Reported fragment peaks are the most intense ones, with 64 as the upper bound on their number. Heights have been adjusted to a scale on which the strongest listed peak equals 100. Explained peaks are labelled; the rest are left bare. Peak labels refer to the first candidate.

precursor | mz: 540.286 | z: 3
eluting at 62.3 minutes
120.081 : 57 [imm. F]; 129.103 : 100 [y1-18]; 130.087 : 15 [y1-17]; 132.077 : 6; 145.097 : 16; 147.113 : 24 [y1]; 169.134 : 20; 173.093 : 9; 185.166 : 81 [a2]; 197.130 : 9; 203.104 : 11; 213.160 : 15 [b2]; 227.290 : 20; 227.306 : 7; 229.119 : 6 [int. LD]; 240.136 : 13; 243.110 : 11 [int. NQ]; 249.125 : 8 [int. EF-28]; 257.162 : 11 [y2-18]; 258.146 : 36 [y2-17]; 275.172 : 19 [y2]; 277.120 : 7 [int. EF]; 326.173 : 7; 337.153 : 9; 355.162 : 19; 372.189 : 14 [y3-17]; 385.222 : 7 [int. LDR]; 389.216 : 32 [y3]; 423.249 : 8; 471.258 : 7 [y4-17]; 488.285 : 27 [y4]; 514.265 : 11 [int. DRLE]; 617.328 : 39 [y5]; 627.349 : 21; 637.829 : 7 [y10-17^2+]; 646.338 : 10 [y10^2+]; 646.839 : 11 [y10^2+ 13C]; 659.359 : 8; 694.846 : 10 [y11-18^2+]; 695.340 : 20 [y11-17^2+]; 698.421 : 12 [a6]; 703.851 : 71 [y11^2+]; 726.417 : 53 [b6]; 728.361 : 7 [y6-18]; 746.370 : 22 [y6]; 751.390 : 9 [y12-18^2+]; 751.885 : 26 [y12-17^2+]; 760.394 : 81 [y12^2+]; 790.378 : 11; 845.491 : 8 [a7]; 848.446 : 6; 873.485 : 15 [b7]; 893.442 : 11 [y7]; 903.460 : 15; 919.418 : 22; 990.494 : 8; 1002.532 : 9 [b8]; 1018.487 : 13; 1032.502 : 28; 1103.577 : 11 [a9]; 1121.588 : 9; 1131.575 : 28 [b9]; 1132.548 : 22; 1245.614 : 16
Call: VLDRLEFEEVNQK
Conf.: very strong
Modified residues: none | Elemental formula: C71H115N19O24 | Calculated mass: 1617.8362 Da | Intensity explained: 74% | Precursor neutral mass: 1617.836 Da

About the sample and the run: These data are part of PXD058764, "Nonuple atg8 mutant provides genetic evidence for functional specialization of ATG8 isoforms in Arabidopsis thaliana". Sample from Arabidopsis thaliana. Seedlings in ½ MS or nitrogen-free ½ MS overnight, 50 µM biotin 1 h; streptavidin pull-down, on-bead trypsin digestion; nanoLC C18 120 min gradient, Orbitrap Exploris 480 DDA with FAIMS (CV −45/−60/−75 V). The sample: strain: Col-0; material: seedlings, 7-day-old; extract: streptavidin pull-down of biotinylated proteins, on-bead trypsin digest. Cleaved with trypsin. Data were collected with HCD fragmentation on Orbitrap Exploris 480.